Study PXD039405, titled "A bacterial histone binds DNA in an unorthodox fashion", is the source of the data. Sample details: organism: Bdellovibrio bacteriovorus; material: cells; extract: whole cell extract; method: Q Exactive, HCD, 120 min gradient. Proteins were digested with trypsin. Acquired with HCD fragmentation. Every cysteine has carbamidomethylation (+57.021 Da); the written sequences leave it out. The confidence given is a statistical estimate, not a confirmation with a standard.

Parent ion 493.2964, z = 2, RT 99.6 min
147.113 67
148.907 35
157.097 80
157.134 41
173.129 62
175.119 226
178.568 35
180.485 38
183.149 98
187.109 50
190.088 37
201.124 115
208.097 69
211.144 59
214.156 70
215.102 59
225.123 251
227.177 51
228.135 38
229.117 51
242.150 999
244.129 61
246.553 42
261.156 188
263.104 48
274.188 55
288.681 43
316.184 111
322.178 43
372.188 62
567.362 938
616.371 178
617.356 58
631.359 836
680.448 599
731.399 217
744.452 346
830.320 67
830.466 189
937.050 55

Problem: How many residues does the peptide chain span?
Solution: The peptide has 8 residues.

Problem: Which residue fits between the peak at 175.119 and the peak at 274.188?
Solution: The spacing of 99.069 matches valine (V), whose residue mass is 99.068.

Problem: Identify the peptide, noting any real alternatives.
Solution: LQLPLM(ox)VR [probable, 95%]

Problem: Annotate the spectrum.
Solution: 175.12 (y1) | 183.15 (int. LP-CO) | 211.14 (int. LP) | 214.16 (a2) | 225.12 (b2-NH3) | 242.15 (b2) | 274.19 (y2) | 316.18 (y5^2+) | 567.36 (y5-CH4SO) | 631.36 (y5) | 680.45 (y6-CH4SO)

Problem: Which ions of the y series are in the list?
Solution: y1, y2 and y5.

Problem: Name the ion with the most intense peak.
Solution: The signal at m/z 242.150 corresponds to b2, namely the first 2 residues (LQ), charge 1+.

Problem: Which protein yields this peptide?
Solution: 3,4-dihydroxy-2-butanone 4-phosphate synthase (ribB, A0A150WNG4, Bdellovibrio bacteriovorus), residues 68 to 75.